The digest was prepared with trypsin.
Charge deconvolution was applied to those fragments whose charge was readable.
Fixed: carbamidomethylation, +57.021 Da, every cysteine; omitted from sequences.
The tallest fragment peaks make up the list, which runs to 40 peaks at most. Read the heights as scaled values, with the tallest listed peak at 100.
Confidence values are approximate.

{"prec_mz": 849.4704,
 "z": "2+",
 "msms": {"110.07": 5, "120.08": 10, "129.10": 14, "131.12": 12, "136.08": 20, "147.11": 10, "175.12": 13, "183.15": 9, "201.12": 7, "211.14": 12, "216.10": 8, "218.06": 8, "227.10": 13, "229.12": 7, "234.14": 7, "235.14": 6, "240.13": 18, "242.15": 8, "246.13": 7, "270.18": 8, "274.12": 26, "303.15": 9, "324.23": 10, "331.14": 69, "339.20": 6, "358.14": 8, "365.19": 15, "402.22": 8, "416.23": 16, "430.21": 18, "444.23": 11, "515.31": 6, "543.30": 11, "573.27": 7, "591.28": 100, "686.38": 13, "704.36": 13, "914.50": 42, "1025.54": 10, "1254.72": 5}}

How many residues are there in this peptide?
Residues: 15.

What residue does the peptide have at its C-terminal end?
The residue is lysine (K).

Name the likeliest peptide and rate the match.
{"ICGIVLQPIIPEMSK": "99%"}

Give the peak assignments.
129.10 -> y1-H2O; 147.11 -> y1; 183.15 -> int. PI-CO; 211.14 -> int. PI; 218.06 -> int. CG; 227.10 -> int. PE; 234.14 -> y2; 242.15 -> int. LQ; 246.13 -> a2; 270.18 -> int. GIV; 274.12 -> b2; 303.15 -> a3; 324.23 -> int. PII; 331.14 -> b3; 339.20 -> int. LQP; 358.14 -> int. PEM; 365.19 -> y3; 416.23 -> a4; 430.21 -> int. CGIV; 444.23 -> b4; 543.30 -> b5; 573.27 -> y5-H2O; 591.28 -> y5; 704.36 -> y6; 914.50 -> y8; 1025.54 -> y9-NH3; 1254.72 -> y11

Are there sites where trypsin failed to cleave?
None present.

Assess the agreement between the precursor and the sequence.
Error in ppm: +0.4 (calculated m/z 849.4701).

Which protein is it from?
Methionine--tRNA ligase, mitochondrial (LOC118270554, A0A9R0D6L7, Spodoptera frugiperda), residues 483 to 497 (other genes whose proteins hold it: 1).